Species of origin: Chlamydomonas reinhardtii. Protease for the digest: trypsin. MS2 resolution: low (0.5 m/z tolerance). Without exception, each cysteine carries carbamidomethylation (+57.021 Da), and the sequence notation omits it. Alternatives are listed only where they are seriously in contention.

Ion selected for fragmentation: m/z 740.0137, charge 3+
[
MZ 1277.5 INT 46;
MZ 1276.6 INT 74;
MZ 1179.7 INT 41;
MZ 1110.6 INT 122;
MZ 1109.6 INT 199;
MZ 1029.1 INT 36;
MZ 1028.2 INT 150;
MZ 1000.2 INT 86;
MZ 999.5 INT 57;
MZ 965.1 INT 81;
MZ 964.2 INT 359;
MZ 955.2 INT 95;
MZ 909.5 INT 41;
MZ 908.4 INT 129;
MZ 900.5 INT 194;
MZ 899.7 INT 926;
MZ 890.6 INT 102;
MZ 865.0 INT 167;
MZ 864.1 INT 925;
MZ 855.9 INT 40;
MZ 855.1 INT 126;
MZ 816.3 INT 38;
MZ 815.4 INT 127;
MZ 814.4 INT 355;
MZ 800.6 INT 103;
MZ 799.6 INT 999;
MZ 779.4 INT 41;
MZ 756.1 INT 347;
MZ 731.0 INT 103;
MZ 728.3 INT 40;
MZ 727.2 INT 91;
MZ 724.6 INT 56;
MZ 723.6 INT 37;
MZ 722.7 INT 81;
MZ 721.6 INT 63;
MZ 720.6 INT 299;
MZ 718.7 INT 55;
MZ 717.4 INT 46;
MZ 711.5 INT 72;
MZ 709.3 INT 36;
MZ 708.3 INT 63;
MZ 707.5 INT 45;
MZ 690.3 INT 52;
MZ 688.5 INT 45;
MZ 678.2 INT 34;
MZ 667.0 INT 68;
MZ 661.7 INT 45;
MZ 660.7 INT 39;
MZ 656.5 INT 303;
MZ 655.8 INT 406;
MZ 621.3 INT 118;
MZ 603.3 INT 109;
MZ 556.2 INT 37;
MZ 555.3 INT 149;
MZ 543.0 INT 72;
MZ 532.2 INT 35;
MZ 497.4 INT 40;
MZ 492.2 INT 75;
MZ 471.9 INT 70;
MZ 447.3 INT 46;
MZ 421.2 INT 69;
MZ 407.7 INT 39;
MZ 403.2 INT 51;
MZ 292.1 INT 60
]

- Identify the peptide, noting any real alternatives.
  * YGAEAESAEPEAAKPGASPTER | near certain

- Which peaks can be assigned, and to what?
  717.4 y7+ | 814.4 y8+ | 471.9 y9++ | 543.0 y11++ | 655.8 y13++ | 720.6 y14++ | 756.1 y15++ | 799.6 y16++ | 864.1 y17++ | 899.7 y18++ | 964.2 y19++ | 999.5 y20++ | 1028.2 y21++ | 292.1 b3+ | 421.2 b4+ | 492.2 b5+ | 621.3 b6+ | 708.3 b7+ | 779.4 b8+ | 908.4 b9+ | 1276.6 b13+ | 855.1 y17-H2O++ | 955.2 y19-H2O++ | 403.2 b4-H2O+ | 690.3 b7-H2O+ | 603.3 b12++ or b6-H2O+ | 890.6 y18-H2O++ or b9-H2O+ | 709.3 b7+ isotope | 909.5 b9+ isotope | 1277.5 b13+ isotope

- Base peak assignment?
  m/z 799.6 = y16++; the last 16 residues (SAEPEAAKPGASPTER), charge 2+.

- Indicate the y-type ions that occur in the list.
  y7, y8, y9, y11, y13, y14, y15, y16, y17, y18, y19, y20 and y21.

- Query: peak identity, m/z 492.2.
  m/z 492.2 = b5+; the first 5 residues (YGAEA), charge 1+.